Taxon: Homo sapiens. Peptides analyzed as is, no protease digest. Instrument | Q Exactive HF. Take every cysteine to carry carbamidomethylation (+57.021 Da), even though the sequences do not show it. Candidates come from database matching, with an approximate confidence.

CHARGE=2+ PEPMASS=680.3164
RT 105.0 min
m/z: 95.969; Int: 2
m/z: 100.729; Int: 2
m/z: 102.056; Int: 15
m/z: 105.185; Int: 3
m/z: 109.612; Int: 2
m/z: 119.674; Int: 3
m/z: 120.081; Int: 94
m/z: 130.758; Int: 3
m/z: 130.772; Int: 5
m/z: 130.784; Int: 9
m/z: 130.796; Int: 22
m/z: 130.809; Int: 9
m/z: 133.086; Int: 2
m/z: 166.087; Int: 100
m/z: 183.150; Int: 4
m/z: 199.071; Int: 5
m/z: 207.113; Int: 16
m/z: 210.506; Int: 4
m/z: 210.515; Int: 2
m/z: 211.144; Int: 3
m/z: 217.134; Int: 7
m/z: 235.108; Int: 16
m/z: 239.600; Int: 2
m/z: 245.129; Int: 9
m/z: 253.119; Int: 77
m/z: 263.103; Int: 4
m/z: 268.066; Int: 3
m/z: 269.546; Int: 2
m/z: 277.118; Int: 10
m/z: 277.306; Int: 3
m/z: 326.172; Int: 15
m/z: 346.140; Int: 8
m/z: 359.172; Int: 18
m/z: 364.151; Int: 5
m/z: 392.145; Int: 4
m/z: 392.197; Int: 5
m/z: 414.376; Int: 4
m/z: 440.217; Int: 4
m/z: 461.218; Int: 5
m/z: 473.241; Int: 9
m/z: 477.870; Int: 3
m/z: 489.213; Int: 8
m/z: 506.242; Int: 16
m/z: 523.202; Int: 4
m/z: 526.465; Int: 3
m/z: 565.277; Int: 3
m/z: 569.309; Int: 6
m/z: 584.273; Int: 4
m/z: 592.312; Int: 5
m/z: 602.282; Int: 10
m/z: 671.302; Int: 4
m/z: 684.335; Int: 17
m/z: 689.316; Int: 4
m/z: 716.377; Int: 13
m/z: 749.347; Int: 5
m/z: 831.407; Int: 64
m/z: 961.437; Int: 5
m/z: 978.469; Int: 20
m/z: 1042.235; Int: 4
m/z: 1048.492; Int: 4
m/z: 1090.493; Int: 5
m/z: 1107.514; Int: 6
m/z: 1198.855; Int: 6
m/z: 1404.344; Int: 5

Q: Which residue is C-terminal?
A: The residue is phenylalanine (F).

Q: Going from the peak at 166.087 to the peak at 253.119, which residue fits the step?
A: The match is serine (S): gap 87.032, residue mass 87.032.

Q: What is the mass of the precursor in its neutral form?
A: Taking the proton mass 1.00728 off the m/z and then multiplying by 2 gives 1358.618 Da.

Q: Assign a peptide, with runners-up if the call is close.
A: {"FPFNPLDFESF": "near certain"}

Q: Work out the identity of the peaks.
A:
  102.056 Imm-E
  120.081 Imm-F
  166.087 y1
  183.150 int. PL-CO
  211.144 int. PL
  217.134 a2
  235.108 y2-H2O
  245.129 b2
  253.119 y2
  263.103 int. DF
  277.118 int. FE
  326.172 int. PLD
  359.172 int. PFN
  364.151 y3-H2O
  392.145 int. DFE
  392.197 b3
  440.217 int. NPLD
  473.241 int. PLDF
  489.213 b4-NH3
  506.242 b4
  569.309 int. PFNPL
  602.282 int. PLDFE
  684.335 int. PFNPLD
  689.316 int. PLDFES
  716.377 b6
  831.407 b7
  961.437 b8-NH3
  978.469 b8
  1090.493 b9-NH3
  1107.514 b9